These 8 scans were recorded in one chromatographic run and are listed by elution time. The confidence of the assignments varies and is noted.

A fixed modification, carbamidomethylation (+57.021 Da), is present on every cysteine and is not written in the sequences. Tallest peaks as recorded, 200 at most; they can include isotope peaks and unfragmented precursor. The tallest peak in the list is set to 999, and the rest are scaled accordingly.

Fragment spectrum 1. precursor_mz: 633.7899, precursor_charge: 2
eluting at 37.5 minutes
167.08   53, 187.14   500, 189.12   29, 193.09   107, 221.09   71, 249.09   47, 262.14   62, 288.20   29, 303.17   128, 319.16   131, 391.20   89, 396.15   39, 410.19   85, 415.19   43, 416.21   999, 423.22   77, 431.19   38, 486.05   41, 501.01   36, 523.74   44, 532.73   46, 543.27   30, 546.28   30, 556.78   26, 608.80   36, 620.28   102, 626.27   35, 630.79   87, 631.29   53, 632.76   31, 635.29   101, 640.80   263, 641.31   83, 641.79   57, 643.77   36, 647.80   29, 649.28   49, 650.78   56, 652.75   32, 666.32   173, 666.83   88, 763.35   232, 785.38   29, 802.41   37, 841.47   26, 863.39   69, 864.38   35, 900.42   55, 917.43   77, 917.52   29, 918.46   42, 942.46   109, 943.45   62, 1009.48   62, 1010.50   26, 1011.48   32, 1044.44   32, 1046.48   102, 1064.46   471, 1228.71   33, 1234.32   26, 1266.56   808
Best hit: GYEDQQEEIR
Certainty: probable
Monoisotopic mass: 1265.5524 Da; Mass error: +10.1 ppm; Matched intensity: 9%; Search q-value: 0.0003; Precursor neutral mass: 1265.565 Da
Fragment ions:
a2	193.09
b2	221.09
y2	288.20
y8 2+	523.74
y4	546.28
y6-NH3	785.38
y6	802.41
y7-NH3	900.42
y7	917.43
y8	1046.48

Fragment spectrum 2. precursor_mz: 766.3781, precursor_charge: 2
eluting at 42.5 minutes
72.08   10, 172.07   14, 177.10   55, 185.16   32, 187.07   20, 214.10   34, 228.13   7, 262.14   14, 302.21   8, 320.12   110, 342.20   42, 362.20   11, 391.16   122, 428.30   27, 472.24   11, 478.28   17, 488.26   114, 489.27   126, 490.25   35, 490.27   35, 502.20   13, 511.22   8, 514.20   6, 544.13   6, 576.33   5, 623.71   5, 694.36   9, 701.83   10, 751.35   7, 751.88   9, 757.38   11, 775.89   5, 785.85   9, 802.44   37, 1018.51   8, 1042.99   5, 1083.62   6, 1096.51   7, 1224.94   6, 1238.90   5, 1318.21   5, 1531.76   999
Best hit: LVGEDESPETINTK
Certainty: possible
Precursor neutral mass: 1530.742 Da
Fragment ions:
a2	185.16
y3	362.20
y5	576.33
parent-H2O 2+	757.38
y7	802.44
y9	1018.51
parent	1531.76

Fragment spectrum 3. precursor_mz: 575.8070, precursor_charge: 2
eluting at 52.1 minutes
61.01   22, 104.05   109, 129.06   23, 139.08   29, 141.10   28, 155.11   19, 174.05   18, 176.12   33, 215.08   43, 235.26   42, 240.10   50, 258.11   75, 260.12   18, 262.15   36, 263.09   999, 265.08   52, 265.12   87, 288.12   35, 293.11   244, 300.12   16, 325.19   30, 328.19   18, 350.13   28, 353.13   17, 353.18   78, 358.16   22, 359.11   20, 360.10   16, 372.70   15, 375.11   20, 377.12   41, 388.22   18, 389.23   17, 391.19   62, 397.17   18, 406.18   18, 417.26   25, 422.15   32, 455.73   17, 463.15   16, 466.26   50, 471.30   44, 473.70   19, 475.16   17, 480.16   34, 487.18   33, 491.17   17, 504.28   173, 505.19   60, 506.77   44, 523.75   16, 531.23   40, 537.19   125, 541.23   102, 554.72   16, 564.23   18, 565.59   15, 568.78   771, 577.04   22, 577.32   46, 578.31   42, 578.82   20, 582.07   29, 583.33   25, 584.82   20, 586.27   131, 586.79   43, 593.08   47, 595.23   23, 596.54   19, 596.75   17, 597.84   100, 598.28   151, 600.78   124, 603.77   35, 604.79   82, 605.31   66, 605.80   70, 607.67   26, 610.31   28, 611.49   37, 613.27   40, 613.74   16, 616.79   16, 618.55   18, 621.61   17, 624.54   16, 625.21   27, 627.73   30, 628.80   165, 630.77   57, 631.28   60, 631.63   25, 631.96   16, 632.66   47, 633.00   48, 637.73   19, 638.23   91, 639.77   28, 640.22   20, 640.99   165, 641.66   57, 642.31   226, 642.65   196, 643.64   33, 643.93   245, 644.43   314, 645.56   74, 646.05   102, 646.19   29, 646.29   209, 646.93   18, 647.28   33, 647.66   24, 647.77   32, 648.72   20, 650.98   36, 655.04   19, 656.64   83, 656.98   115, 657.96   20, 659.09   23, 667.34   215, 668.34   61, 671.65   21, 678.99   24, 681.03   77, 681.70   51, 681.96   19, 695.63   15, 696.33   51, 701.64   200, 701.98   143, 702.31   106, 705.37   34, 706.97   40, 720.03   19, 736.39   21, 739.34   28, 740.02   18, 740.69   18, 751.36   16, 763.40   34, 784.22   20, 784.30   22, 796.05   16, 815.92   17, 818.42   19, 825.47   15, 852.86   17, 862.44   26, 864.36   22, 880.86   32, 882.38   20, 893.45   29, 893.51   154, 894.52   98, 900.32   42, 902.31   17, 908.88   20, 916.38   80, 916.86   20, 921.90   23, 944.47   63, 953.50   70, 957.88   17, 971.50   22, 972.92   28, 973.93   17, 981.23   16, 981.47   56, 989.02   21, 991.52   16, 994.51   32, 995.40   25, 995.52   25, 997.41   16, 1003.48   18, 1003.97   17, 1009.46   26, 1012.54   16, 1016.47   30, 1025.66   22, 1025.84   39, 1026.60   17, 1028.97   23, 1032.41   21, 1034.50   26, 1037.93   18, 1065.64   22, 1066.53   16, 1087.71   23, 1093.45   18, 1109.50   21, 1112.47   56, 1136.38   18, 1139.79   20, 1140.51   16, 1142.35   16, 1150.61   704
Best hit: EQILYLESR
Certainty: probable
Monoisotopic mass: 1149.6030 Da; Mass error: -3.1 ppm; Matched intensity: 15%; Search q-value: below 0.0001; Precursor neutral mass: 1149.599 Da
Fragment ions:
b2-H2O	240.10
b2	258.11
y2	262.15
b3-H2O	353.18
y3	391.19
b4-H2O	466.26
y4	504.28
y5	667.34
y6-NH3	763.40
y7	893.51
y7 13C	894.52
parent	1150.61

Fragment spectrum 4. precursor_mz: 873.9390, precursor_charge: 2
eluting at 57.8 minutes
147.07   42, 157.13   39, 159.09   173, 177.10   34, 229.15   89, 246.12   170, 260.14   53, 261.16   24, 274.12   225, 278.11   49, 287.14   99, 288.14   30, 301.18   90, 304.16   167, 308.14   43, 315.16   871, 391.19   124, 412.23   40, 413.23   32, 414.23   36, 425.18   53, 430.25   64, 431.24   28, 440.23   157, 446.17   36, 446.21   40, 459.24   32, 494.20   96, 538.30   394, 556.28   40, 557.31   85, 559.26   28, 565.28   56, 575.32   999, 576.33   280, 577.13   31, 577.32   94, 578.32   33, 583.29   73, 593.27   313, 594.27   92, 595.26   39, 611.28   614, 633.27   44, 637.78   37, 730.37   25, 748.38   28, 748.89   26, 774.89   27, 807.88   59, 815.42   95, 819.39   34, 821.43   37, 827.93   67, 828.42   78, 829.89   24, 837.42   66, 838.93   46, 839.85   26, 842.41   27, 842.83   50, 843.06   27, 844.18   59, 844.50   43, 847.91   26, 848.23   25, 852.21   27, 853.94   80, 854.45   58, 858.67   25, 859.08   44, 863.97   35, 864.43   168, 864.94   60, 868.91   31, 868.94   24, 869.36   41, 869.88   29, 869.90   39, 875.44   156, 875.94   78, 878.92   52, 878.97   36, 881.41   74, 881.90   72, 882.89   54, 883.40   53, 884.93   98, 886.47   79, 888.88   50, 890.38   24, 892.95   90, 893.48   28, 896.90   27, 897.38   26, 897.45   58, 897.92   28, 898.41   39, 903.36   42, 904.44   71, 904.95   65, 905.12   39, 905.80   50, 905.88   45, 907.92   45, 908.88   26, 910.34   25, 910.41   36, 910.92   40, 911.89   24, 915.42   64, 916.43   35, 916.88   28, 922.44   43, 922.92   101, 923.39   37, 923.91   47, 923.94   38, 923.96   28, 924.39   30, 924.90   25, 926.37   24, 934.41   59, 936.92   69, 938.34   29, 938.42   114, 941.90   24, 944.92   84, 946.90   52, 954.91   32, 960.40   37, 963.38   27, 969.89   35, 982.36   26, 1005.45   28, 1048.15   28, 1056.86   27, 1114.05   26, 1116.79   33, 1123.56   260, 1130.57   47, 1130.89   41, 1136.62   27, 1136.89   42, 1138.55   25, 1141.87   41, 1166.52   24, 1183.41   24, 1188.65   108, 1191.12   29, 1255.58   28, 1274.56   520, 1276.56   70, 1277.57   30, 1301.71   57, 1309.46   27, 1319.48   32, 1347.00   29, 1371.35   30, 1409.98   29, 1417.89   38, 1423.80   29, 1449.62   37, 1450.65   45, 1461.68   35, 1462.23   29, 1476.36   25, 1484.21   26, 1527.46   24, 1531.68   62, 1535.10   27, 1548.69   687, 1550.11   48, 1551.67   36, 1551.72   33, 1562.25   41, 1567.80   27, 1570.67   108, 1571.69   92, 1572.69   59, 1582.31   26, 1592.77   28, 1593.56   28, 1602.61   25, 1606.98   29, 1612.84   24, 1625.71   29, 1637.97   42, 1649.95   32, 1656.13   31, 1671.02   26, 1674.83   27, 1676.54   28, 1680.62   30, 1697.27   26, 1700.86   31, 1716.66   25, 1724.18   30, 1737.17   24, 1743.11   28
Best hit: ENMAITNEPGIYLPGK
Certainty: probable
Monoisotopic mass: 1745.8658 Da; Mass error: -1.4 ppm; Matched intensity: 3%; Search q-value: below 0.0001; Precursor neutral mass: 1745.863 Da
Fragment ions:
y3	301.18
y8-NH3 2+	414.23
b4	446.17
b5	559.26
y8	844.50
y11	1188.65
y12	1301.71

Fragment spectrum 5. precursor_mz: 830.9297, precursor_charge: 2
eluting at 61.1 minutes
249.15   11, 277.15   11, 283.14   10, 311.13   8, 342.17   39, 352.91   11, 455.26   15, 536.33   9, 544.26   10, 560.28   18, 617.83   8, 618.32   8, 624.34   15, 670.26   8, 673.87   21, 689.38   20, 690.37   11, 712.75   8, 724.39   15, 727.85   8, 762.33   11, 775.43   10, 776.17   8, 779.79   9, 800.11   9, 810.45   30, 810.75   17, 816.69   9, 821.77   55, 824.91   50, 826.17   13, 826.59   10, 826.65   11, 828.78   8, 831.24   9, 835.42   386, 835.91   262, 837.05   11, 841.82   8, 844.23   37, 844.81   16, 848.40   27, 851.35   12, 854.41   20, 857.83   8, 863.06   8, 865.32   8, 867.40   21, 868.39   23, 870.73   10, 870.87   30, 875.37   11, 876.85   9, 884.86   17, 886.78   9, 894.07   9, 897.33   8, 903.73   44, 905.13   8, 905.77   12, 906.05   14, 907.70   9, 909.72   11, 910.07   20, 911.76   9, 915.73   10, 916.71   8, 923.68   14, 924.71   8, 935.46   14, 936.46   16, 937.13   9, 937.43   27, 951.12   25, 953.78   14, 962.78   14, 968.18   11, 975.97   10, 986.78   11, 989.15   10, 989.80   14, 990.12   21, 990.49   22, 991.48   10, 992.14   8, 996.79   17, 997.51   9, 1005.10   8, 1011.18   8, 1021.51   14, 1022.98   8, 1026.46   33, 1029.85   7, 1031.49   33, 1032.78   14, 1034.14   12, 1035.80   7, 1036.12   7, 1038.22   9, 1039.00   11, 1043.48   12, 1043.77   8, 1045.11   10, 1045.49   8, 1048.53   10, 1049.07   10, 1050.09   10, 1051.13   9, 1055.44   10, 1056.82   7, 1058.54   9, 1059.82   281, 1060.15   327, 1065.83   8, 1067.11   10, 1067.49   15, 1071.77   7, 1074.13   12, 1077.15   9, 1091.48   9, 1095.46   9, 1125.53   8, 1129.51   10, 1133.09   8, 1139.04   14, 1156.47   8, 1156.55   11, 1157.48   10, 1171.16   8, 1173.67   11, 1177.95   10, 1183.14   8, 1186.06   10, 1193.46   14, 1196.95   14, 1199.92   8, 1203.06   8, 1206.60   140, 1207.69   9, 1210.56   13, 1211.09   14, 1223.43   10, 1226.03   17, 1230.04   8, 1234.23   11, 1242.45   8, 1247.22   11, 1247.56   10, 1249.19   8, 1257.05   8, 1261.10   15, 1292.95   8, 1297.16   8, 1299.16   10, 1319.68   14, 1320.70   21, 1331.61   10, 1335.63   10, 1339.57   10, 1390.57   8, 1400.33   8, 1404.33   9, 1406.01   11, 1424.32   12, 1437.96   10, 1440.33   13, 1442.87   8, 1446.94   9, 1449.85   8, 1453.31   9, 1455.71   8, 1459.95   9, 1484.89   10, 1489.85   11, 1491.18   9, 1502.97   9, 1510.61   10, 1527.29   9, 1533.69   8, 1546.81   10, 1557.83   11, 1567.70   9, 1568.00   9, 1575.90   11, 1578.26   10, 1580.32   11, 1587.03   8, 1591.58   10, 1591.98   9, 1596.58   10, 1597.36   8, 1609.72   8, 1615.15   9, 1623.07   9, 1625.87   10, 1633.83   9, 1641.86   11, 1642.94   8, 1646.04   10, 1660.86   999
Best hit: VNQIGTLTDTWDAVK
Certainty: probable
Monoisotopic mass: 1659.8468 Da; Mass error: -1.2 ppm; Matched intensity: 28%; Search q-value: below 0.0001; Precursor neutral mass: 1659.845 Da
Fragment ions:
b3	342.17
b4	455.26
y5	618.32
y13 2+	724.39
b8-NH3	810.45
y8	935.46
y8 13C	936.46
y9-NH3	1031.49
y9	1048.53
y11	1206.60
y12	1319.68
parent	1660.86

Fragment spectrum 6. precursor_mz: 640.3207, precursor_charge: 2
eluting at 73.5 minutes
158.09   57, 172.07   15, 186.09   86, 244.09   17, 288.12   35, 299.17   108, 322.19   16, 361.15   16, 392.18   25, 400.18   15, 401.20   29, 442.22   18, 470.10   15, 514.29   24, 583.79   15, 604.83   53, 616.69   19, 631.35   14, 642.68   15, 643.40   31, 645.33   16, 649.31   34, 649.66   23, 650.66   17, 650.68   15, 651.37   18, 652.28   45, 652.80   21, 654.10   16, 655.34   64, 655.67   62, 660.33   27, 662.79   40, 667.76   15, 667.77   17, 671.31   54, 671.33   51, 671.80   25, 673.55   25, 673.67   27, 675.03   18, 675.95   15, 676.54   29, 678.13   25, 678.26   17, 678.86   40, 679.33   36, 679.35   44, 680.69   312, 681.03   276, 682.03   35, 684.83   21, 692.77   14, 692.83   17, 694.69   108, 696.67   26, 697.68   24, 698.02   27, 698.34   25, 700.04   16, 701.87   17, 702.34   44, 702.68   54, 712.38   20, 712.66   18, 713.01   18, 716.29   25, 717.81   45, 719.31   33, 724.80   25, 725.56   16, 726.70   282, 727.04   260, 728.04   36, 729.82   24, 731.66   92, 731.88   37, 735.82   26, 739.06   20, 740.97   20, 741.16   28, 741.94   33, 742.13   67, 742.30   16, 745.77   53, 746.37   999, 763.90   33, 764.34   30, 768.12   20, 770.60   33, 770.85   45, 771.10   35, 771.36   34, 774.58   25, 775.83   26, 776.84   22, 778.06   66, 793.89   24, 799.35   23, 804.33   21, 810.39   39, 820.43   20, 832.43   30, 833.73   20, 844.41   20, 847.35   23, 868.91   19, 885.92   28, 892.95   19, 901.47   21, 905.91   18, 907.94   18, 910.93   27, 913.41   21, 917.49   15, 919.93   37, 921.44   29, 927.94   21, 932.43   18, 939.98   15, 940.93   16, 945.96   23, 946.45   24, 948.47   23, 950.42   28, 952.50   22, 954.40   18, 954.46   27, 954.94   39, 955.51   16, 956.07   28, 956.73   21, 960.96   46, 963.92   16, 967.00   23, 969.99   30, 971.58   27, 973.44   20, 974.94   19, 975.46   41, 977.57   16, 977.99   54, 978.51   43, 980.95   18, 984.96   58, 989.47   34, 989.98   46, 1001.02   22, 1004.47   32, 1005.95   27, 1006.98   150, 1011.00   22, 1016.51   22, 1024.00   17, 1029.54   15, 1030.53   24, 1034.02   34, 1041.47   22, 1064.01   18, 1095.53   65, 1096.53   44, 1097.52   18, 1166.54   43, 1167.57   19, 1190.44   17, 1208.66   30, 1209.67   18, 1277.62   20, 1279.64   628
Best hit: LAGDLMDELFR
Certainty: probable
Monoisotopic mass: 1278.6278 Da; Mass error: -0.8 ppm; Matched intensity: 12%; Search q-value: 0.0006; Precursor neutral mass: 1278.627 Da
Fragment ions:
y2	322.19
y10 2+	583.79
y5	679.35
y6	810.39
y9	1095.53
y9 13C	1096.53
y9 13C2	1097.52
y10	1166.54
parent	1279.64

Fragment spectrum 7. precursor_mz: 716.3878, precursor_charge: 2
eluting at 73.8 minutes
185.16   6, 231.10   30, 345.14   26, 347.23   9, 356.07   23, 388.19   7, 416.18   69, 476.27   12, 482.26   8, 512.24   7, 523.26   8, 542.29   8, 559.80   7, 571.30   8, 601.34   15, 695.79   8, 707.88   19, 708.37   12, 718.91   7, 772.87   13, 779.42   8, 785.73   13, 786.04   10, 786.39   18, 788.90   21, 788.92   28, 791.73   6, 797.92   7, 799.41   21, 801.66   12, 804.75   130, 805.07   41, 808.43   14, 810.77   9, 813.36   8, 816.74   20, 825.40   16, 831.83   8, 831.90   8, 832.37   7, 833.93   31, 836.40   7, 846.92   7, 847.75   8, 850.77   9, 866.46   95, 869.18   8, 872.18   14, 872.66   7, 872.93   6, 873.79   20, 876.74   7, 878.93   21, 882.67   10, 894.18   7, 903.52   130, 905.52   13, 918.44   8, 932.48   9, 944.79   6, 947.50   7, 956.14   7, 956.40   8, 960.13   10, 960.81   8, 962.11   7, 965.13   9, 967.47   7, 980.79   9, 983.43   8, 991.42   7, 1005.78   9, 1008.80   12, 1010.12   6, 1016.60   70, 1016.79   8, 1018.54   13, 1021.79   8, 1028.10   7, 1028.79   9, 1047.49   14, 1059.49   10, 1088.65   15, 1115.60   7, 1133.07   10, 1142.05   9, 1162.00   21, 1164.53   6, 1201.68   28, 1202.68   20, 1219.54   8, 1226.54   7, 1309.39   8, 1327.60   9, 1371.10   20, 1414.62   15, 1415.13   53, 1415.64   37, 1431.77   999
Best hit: TENAISNLIESLK
Certainty: probable
Monoisotopic mass: 1430.7617 Da; Mass error: -0.4 ppm; Matched intensity: 55%; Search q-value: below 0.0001; Precursor neutral mass: 1430.761 Da
Fragment ions:
b2	231.10
b3	345.14
y3	347.23
b4	416.18
y4	476.27
b5-NH3	512.24
y11 2+	601.34
parent-NH3 2+	707.88
b8-H2O	825.40
y8	903.52
y9	1016.60
y11	1201.68
y11 13C	1202.68
parent	1431.77

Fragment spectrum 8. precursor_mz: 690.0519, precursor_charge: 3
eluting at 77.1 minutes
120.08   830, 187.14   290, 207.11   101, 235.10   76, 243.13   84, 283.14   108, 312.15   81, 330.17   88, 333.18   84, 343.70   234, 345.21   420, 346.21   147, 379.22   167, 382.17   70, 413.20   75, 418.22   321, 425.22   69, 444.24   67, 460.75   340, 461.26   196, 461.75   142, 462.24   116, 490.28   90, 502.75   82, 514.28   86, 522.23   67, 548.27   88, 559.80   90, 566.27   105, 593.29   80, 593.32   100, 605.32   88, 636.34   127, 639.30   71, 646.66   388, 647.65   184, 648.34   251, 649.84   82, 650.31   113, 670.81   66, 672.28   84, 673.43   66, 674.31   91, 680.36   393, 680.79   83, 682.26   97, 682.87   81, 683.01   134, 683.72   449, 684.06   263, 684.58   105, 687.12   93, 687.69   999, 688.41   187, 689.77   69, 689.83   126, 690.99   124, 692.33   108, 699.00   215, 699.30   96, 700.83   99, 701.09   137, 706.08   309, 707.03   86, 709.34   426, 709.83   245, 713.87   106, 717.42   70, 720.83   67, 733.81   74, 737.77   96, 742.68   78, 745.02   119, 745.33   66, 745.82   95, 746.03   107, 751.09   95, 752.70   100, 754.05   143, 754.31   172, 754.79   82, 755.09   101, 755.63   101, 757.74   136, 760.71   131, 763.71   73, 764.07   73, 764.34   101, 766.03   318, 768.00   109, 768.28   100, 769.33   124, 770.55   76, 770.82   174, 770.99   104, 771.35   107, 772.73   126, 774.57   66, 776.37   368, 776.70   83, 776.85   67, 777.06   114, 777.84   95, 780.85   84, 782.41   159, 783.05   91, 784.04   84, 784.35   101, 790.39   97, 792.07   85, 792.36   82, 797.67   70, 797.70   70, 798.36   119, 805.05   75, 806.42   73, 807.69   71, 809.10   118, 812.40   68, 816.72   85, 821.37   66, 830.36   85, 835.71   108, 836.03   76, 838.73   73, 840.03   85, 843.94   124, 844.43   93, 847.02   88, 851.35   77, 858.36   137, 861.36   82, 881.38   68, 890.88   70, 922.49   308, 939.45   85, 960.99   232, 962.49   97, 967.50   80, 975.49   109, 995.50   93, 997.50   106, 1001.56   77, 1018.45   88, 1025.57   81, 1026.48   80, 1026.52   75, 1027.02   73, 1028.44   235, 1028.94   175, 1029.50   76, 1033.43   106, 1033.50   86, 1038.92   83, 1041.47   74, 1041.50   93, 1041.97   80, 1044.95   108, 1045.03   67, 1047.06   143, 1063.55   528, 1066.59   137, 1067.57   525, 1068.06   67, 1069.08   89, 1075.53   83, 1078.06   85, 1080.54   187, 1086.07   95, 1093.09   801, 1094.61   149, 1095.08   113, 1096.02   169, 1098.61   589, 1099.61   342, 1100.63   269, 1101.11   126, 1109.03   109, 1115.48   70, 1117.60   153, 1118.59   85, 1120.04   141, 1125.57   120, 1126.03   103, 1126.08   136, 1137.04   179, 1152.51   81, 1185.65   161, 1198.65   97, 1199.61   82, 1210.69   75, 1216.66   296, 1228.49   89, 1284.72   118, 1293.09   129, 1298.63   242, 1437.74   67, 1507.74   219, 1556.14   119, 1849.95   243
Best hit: ELDLISIVSPNATINVIEK
Certainty: possible
Precursor neutral mass: 2067.134 Da
Fragment ions:
b2	243.13
a3	330.17
y11 2+	593.32
y9	1001.56
y10	1098.61
y10 13C	1099.61
y11	1185.65
y12	1284.72

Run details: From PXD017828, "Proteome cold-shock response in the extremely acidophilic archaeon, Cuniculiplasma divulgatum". Sample origin: Cuniculiplasma divulgatum. Cells bead-beaten in ammonium bicarbonate with protease inhibitors; RapiGest denaturation, DTT/iodoacetamide, overnight trypsin digestion; glycophosphorylase B standard spiked; nanoACQUITY UPLC with SYNAPT G2-Si label-free quantification. The sample: strain: S5 (JCM 30642T); material: cells; medium: modified DSMZ medium 88. Proteolytic enzyme: trypsin.